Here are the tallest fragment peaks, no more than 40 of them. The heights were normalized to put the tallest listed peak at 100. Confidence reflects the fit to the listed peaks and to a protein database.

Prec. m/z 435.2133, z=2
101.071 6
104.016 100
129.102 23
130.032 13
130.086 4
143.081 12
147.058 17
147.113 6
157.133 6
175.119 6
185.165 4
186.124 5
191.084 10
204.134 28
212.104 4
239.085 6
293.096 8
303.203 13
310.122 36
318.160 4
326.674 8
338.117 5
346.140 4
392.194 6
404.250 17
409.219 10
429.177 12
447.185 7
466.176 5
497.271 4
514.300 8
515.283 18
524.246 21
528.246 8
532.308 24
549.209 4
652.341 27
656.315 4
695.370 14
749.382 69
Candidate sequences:
#1 C[+71.0371]YQTVGK (confidence 90%)
Calculated mass: 868.4113 Da
Precursor mass error: +0.9 ppm
Cleavages seen: 6 of 6
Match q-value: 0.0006
Species: Akkermansia muciniphila
Fragment ions:
101.071 6 imm(Q)
104.016 100 unassigned
129.102 23 y1-H2O
130.032 13 unassigned
130.086 4 y1-NH3
143.081 12 unassigned
147.058 17 a1
147.113 6 y1
157.133 6 unassigned
175.119 6 unassigned
185.165 4 unassigned
186.124 5 y2-H2O
191.084 10 unassigned
204.134 28 y2
212.104 4 unassigned
239.085 6 unassigned
293.096 8 unassigned
303.203 13 y3
310.122 36 a2
318.160 4 unassigned
326.674 8 unassigned
338.117 5 b2
346.140 4 unassigned
392.194 6 unassigned
404.250 17 y4
409.219 10 unassigned
429.177 12 unassigned
447.185 7 unassigned
466.176 5 b3
497.271 4 unassigned
514.300 8 y5-H2O
515.283 18 y5-NH3
524.246 21 unassigned
528.246 8 unassigned
532.308 24 y5
549.209 4 b4-H2O
652.341 27 unassigned
656.315 4 unassigned
695.370 14 y6
749.382 69 unassigned

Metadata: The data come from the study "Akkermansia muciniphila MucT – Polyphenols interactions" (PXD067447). Source organism: Akkermansia muciniphila ATCC BAA-835. Experimental condition: strain: MucT (ATCC BAA-835); material: cells; medium: basal medium; treatment: vehicle control; time: 12 h. The peptides come from proteins digested with trypsin. MS instrument: Orbitrap Exploris 480 | fragmentation: HCD.